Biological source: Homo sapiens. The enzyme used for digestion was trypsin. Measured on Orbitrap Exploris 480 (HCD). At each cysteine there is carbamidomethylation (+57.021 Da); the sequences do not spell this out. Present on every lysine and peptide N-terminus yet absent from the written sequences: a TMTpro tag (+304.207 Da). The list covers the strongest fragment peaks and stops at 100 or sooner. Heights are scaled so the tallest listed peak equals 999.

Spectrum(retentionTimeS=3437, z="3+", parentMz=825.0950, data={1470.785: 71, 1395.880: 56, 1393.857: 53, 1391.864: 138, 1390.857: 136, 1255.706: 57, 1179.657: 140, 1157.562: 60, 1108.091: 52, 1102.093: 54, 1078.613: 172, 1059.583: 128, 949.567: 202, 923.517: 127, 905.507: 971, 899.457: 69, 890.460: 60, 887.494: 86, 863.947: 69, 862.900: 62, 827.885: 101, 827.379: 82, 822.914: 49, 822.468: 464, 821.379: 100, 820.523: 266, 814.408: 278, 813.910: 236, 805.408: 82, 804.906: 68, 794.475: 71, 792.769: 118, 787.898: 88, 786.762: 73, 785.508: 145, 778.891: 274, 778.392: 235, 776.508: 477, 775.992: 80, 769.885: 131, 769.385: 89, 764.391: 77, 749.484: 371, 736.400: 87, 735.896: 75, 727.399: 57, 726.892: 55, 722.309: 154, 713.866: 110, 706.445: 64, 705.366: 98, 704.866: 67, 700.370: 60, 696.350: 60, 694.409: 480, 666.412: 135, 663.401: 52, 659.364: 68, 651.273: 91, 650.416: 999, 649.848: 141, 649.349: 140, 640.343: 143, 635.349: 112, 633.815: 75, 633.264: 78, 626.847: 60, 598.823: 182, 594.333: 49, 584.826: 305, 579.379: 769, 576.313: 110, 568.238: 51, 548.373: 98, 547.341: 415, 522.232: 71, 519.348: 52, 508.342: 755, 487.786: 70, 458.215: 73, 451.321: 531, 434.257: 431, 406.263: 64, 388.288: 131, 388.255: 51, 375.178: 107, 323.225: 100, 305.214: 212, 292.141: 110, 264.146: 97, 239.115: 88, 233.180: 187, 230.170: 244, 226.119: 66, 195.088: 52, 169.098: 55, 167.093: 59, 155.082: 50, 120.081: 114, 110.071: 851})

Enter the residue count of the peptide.
Residue count: 17.

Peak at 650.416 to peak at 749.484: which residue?
Peak-to-peak difference 99.068; matches valine (V), residue mass 99.068.

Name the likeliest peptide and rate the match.
1. ELFQT(+79.97)PGHTEEAVAAGK - 99%

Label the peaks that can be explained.
451.321 [y1], 508.342 [y2], 579.379 [y3], 650.416 [y4], 749.484 [y5], 820.523 [y6], 949.567 [y7], 1078.613 [y8], 1179.657 [y9], 1470.785 [y12], 735.896 [y12^2], 434.257 [b1], 547.341 [b2], 694.409 [b3], 822.468 [b4], 1157.562 [b7], 827.379 [b11^2], 862.900 [b12^2], 726.892 [y12-H2O^2], 905.507 [b5-H3PO4], 1059.583 [b7-H3PO4], 598.823 [b8-H3PO4^2], 649.349 [b9-H3PO4^2], 713.866 [b10-H3PO4^2], 778.392 [b11-H3PO4^2], 813.910 [b12-H3PO4^2], 406.263 [a1], 519.348 [a2], 666.412 [a3], 794.475 [a4], 155.082 [internal PG], 167.093 [internal GH-CO], 195.088 [internal GH], 239.115 [internal HT], 292.141 [internal PGH], 522.232 [internal PGHTE], 651.273 [internal PGHTEE], 110.071 [immonium H], 120.081 [immonium F], 305.214 [intact tag], 649.848 [b9-H3PO4^2 M+1], 727.399 [y12-H2O^2 M+1], 736.400 [y12^2 M+1], 778.891 [b11-H3PO4^2 M+1], 814.408 [b12-H3PO4^2 M+1], 827.885 [b11^2 M+1]

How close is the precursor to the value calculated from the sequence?
The calculated m/z comes out at 825.0922, for an error of +3.4 ppm.